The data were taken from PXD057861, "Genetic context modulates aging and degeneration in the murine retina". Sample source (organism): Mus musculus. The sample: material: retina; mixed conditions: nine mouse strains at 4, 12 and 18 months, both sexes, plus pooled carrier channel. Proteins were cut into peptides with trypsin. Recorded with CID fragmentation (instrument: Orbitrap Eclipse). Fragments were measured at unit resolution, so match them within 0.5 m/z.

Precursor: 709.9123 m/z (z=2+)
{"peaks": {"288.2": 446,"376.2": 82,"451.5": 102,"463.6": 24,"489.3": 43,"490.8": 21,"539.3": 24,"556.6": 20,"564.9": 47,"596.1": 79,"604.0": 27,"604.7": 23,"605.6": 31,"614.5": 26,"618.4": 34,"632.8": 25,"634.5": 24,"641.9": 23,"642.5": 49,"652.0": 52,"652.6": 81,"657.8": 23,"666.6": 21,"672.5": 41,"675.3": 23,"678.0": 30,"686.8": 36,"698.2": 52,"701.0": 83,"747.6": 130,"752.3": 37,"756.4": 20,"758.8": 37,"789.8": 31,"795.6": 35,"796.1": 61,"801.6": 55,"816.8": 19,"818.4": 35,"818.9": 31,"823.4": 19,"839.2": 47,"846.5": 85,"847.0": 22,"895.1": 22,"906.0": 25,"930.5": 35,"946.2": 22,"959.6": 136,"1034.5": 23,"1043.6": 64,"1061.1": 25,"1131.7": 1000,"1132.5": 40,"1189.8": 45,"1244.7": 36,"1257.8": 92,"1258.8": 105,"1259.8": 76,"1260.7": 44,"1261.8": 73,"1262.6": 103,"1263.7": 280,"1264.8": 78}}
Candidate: (tmtpro)-ALEEVLGDLR
How sure: 99%
Modifications: a TMTpro tag on the N-terminus; Elemental formula: C56[13C]7H108N14[15N]2O20; Calculated mass: 1417.8101 Da; Precursor error: -0.1 ppm; Explained intensity: 50%; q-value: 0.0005; Source protein: Centrosome-associated protein CEP250 (Cep250, Q60952); Precursor neutral mass: 1417.810 Da
Fragment matches: 288.2: y2; 672.5: y6; 801.6: y7; 930.5: y8; 1043.6: y9; 376.2: b1; 489.3: b2; 618.4: b3; 747.6: b4; 846.5: b5; 959.6: b6; 1131.7: b8; 1244.7: b9; 701.0: precursor-H2O(2+); 1132.5: b8+i